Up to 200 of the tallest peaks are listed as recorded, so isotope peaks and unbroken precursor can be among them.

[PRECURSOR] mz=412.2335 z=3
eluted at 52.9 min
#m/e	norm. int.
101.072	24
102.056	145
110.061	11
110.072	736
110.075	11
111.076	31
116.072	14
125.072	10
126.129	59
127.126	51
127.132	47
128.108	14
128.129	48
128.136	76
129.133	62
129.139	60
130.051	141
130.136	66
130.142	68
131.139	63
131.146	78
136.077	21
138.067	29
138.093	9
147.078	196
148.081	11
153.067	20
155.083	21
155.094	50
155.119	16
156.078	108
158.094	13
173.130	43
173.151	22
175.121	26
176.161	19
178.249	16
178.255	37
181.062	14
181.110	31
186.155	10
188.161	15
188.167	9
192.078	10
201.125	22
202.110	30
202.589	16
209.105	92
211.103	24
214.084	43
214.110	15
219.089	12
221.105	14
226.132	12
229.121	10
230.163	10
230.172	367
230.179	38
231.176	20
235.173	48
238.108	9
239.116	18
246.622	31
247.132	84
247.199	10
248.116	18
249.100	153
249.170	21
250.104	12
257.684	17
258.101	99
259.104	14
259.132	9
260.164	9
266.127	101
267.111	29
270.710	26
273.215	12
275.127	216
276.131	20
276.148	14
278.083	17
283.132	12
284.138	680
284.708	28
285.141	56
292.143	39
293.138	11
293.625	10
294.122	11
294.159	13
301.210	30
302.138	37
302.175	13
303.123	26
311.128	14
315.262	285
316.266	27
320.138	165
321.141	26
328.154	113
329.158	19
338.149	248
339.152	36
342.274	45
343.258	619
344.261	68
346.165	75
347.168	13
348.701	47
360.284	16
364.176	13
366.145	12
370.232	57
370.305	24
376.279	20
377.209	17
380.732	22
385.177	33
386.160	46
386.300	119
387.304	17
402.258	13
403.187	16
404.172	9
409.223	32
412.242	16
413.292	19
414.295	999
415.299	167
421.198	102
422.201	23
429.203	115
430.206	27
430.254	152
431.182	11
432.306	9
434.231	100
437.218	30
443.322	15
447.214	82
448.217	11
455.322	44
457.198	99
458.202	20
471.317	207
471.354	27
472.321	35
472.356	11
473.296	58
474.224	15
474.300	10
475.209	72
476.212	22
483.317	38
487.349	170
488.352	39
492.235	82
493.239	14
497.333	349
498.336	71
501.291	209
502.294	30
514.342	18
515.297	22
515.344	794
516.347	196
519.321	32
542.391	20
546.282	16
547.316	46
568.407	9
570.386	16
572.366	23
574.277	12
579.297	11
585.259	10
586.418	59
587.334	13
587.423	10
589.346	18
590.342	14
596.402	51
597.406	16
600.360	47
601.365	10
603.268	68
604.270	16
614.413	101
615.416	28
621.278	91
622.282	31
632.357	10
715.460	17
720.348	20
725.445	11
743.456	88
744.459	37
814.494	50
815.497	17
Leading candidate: [TMT6plex]-IATVEAHHQ (prob. 0.99)
Intensity explained: 71% | Source protein: Rubrerythrin (Dhaf_0382, B8G1S6) | Protein positions: 127-135 | Observed mass: 1233.679 Da | Specificity: one end was not made by the enzyme | Residues whose order the peaks leave open: none
Identified fragments:
y1	147.078
y2	284.138
y3	421.198
y3++	211.103
y4	492.235
y4++	246.622
y5	621.278
y6	720.348
b1	343.258
b2	414.295
b3	515.344
b4	614.413
b5	743.456
b6	814.494
y2-H2O	266.127
y2-NH3	267.111
y3-H2O	403.187
y3-NH3	404.172
y3-NH3++	202.589
y4-H2O	474.224
y4-NH3	475.209
y4-NH3++	238.108
y5-H2O	603.268
y5-H2O++	302.138
b3-H2O	497.333
b4-H2O	596.402
b5-H2O	725.445
a1	315.262
a2	386.300
a3	487.349
a4	586.418
a5	715.460
TV-CO internal	173.130
AH-CO internal	181.110
TV internal	201.125
AH internal	209.105
VE internal	229.121
HH-CO internal	247.132
HH internal	275.127
EAH-H2O internal	320.138
EAH internal	338.149
AHH internal	346.165
VEAH internal	437.218
imm Q	101.072
imm E	102.056
imm H	110.072
whole tag	230.172
reporter	126.129
reporter	127.126
reporter	127.132
reporter	128.129
reporter	128.136
reporter	129.133
reporter	129.139
reporter	130.136
reporter	130.142
reporter	131.139
reporter	131.146
imm H iso1	111.076
y1 iso1	148.081
whole tag iso1	231.176
HH internal iso1	276.131
y2 iso1	285.141
a1 iso1	316.266
EAH-H2O internal iso1	321.141
EAH internal iso1	339.152
b1 iso1	344.261
AHH internal iso1	347.168
a2 iso1	387.304
b2 iso1	415.299
y3 iso1	422.201
y4-NH3 iso1	476.212
a3 iso1	488.352
y4 iso1	493.239
b3-H2O iso1	498.336
b3 iso1	516.347
a4 iso1	587.423
b4-H2O iso1	597.406
y5-H2O iso1	604.270
b4 iso1	615.416
y5 iso1	622.282
b5 iso1	744.459
b6 iso1	815.497

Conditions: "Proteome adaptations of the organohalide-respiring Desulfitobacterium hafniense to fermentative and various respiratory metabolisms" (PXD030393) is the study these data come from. Sample organism: Desulfitobacterium hafniense DCB-2. Recorded for this sample: strain: DCB-2; material: cells; extract: OFF-Gel peptide fraction; fraction: 08. Proteolysis: trypsin. Mass spectrometer: Orbitrap Fusion Lumos. Fragmentation method: HCD.